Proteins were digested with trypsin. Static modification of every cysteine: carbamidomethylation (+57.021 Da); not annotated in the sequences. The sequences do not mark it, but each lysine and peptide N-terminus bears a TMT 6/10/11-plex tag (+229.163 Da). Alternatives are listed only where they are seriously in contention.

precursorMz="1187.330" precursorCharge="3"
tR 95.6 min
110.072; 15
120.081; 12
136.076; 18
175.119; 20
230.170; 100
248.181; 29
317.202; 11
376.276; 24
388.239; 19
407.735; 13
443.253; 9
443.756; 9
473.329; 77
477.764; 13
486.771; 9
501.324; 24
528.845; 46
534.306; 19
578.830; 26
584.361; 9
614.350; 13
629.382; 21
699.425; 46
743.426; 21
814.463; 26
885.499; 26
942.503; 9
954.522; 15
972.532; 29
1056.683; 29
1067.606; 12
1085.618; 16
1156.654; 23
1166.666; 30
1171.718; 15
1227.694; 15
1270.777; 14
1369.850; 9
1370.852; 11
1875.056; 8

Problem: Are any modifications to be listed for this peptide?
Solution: Yep: oxidation on M12.

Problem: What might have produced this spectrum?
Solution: SALQNAASIAAM(+15.99)VLTTECIVVDKPEPK
Match probability: 99%

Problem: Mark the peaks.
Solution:
tag ion 230.17
y2 473.33
y4 699.43
y5^2+ 528.85
y5 1056.68
b8 972.53
b6 814.46
b7 885.50
b3 501.32
y1 376.28
b10 1156.65
b5 743.43
b4 629.38
b2 388.24
b9 1085.62
b8-H2O 954.52
b11 1227.69
y6 1171.72
y7 1270.78
b9-H2O 1067.61
y8 isotope 1370.85
b1 317.20
y3-H2O 584.36
y8 1369.85

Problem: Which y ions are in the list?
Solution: y1, y2, y4, y5, y6, y7 and y8.

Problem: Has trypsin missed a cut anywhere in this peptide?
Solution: Missed sites: 0.